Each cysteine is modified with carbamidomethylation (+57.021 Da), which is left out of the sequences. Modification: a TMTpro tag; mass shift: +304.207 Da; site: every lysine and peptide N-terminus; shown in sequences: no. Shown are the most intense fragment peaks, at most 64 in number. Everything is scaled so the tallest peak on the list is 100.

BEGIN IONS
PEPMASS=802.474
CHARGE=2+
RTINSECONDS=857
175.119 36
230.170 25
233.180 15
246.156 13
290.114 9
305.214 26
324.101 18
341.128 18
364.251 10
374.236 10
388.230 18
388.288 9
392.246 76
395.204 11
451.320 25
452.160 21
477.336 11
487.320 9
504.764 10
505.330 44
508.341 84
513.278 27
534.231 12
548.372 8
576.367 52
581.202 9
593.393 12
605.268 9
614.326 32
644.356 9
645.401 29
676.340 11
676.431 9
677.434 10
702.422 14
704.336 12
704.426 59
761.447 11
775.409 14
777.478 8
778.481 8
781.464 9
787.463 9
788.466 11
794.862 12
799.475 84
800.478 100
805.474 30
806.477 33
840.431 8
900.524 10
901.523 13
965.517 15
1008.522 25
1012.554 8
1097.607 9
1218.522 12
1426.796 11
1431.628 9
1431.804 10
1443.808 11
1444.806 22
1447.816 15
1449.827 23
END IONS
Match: SLAQTPGHGK
Certainty: 99%
Modifications: only the fixed ones
Share of listed intensity explained: 45%
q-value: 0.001
From protein: Protein piccolo (Pclo, Q9JKS6)
Precursor neutral mass: 1602.933 Da
Peak identities:
451.320 y1
508.341 y2
645.401 y3
702.422 y4
799.475 y5
900.524 y6
392.246 b1
505.330 b2
576.367 b3
704.426 b4
805.474 b5
487.320 b2-H2O
787.463 b5-H2O
364.251 a1
477.336 a2
548.372 a3
676.431 a4
777.478 a5
305.214 cleaved tag

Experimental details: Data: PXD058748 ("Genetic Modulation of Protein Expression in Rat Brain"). Taxonomy: Rattus norvegicus. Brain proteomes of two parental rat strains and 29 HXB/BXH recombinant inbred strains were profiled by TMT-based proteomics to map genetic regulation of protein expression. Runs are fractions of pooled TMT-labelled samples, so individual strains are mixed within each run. Sample conditions: material: whole brain. For digestion, trypsin was used. Instrument: Orbitrap Fusion; fragmentation: HCD.